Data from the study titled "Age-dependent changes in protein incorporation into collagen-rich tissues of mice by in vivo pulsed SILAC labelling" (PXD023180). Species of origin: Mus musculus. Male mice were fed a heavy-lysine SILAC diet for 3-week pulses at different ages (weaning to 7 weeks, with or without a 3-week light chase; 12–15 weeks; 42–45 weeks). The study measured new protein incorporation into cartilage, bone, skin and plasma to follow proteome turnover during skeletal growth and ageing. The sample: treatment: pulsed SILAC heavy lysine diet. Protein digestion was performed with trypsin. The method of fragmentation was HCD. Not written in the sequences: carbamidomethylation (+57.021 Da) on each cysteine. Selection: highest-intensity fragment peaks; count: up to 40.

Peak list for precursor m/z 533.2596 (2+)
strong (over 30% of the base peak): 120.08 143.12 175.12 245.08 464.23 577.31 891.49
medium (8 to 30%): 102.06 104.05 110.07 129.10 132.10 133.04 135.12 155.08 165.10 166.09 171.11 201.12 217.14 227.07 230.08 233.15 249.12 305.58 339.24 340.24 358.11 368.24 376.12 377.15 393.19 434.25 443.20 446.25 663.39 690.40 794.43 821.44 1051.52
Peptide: EDMILAMSR, probability 0.99
Mods: none
Theoretical neutral mass: 1064.4995 Da
Matched intensity: 35%
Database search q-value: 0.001
Species: Mus musculus
Observed mass: 1064.505 Da
Peptide ends: one end was not made by the enzyme
Order taken from the database: E1-D2, M7-S8
Annotation: a1 (102.06), immonium M (104.05), y1 (175.12), b2-H2O (227.07), b2 (245.08), b3-H2O (358.11), b3 (376.12), y3 (393.19), y4 (464.23), y5 (577.31), y6 (690.40), y7 (821.44)